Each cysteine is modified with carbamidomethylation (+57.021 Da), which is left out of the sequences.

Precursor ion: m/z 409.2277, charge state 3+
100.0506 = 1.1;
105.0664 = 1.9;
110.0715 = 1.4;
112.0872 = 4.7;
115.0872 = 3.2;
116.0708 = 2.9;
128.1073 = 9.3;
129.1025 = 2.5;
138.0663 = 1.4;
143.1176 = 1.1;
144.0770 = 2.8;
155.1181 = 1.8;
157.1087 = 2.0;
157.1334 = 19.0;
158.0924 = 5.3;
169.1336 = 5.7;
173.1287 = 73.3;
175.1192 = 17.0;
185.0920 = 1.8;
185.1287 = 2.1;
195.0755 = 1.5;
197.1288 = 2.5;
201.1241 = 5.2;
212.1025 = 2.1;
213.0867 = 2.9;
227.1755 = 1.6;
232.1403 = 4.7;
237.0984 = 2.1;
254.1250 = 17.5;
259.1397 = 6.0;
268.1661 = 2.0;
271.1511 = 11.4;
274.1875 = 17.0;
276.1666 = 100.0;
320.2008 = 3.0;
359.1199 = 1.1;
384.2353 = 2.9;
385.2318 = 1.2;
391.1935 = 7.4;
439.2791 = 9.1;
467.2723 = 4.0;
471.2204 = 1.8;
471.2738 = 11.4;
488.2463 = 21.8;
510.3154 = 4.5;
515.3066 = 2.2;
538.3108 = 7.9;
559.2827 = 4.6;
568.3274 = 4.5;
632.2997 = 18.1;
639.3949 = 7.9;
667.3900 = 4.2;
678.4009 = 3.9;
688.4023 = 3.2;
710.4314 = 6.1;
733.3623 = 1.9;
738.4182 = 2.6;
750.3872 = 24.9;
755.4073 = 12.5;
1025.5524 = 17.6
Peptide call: SINRPVAPDTR (prob. 99%)
Molecular formula: C51H88N18O17 | Monoisotopic mass: 1224.6575 Da | Precursor error: +3.1 ppm | Explained intensity: 66% | Bond coverage: 8 of 10 | Measured neutral mass: 1224.661 Da | Residues the ladder does not order: S1-I2, N3-R4
Explained peaks: y1 = 175.1192; y2 = 276.1666; y3 = 391.1935; y4 = 488.2463; y5 = 559.2827; y7 = 755.4073; y9 = 1025.5524; b2 = 201.1241; b4 = 471.2738; b5 = 568.3274; b6 = 667.3900; b7 = 738.4182; y1-H2O = 157.1087; y1-NH3 = 158.0924; y2-NH3 = 259.1397; y4-NH3 = 471.2204; a2 = 173.1287; a6 = 639.3949; a7 = 710.4314; PV-CO internal = 169.1336; PD-CO internal = 185.0920; PV internal = 197.1288; PD internal = 213.0867; PVA internal = 268.1661; NR internal = 271.1511; INR internal = 384.2353; NRPV internal = 467.2723; immonium R-NH3 = 112.0872

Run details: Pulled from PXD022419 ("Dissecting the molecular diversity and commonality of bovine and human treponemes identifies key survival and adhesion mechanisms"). Proteins were subjected to digestion with trypsin. Analysis was carried out on Q Exactive.